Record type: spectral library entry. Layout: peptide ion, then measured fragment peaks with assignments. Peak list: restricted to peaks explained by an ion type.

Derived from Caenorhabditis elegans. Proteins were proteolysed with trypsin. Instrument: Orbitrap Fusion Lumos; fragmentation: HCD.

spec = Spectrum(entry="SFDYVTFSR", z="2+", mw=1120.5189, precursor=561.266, mz=[120.081, 136.076, 158.092, 175.119, 201.124, 207.113, 235.109, 245.126, 262.151, 263.103, 350.136, 392.197, 409.220, 493.243, 510.269, 513.203, 609.338, 772.402, 869.421, 870.410, 887.427], intensity=[11, 11, 4, 14, 4, 100, 20, 5, 4, 6, 31, 4, 6, 4, 42, 4, 43, 44, 4, 5, 93], label=["imm(F)", "imm(Y)", "y1-17", "y1", "int. VT", "a2", "b2", "y2-17", "y2", "int. FD", "b3", "y3-17", "y3", "y4-17", "y4", "b4", "y5", "y6", "y7-18", "y7-17", "y7"])
Confidence: 99%

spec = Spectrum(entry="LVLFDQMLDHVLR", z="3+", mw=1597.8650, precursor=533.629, mz=[120.081, 175.120, 185.166, 213.161, 233.166, 244.096, 261.161, 288.206, 391.164, 497.269, 497.766, 524.333, 563.792, 621.356, 637.328, 639.361, 693.869, 734.440, 752.444, 883.485, 1011.556, 1012.565, 1126.575], intensity=[25, 22, 100, 37, 26, 8, 16, 12, 14, 13, 17, 30, 28, 46, 45, 29, 38, 27, 31, 43, 9, 10, 47], label=["imm(F)", "y1", "a2", "b2", "int. LF-28", "int. DQ", "int. LF", "y2", "int. FDQ", "y8-18(2+)", "y8-17(2+)", "y4", "y9(2+)", "y5-18", "y10(2+)", "y5", "y11(2+)", "y6-18", "y6", "y7", "y8", "y8 iso1", "y9"])
Confidence: 99%

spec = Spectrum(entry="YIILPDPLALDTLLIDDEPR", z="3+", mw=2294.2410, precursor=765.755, mz=[136.076, 175.119, 187.145, 199.182, 211.144, 213.087, 215.141, 227.177, 249.161, 255.146, 272.173, 277.156, 282.180, 390.241, 401.216, 423.228, 494.264, 503.326, 510.295, 516.242, 607.348, 631.271, 744.357, 857.440, 970.521, 996.577, 1071.567, 1186.599, 1281.679, 1299.679, 1307.731, 1325.725], intensity=[18, 14, 11, 12, 10, 8, 8, 12, 48, 10, 54, 62, 8, 45, 20, 13, 15, 17, 16, 33, 19, 50, 100, 85, 25, 13, 21, 25, 9, 28, 10, 15], label=["imm(Y)", "y1", "int. TL-28", "int. II-28", "int. LP", "int. PD", "int. TL", "int. II", "a2", "y2-17", "y2", "b2", "int. PLA", "b3", "y3", "int. LPDP", "int. PDPLA", "b4", "int. PLALD", "y4", "int. PDPLAL", "y5", "y6", "y7", "y8", "b9", "y9", "y10", "y11-18", "y11", "b12-18", "b12"])
Confidence: 99%

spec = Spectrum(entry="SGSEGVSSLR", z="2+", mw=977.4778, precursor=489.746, mz=[145.061, 175.119, 214.083, 232.094, 256.093, 274.104, 288.205, 343.125, 375.237, 400.145, 408.715, 437.226, 462.269, 561.338, 618.359, 729.396, 747.402, 834.432, 891.457], intensity=[11, 10, 10, 11, 5, 5, 5, 10, 11, 4, 5, 5, 61, 22, 100, 7, 36, 15, 6], label=["b2", "y1", "b3-18", "b3", "int. GSE-18", "int. GSE", "y2", "b4-18", "y3", "b5-18", "y8-18(2+)", "y9-18(2+)", "y4", "y5", "y6", "y7-18", "y7", "y8", "y9"])
Confidence: 99%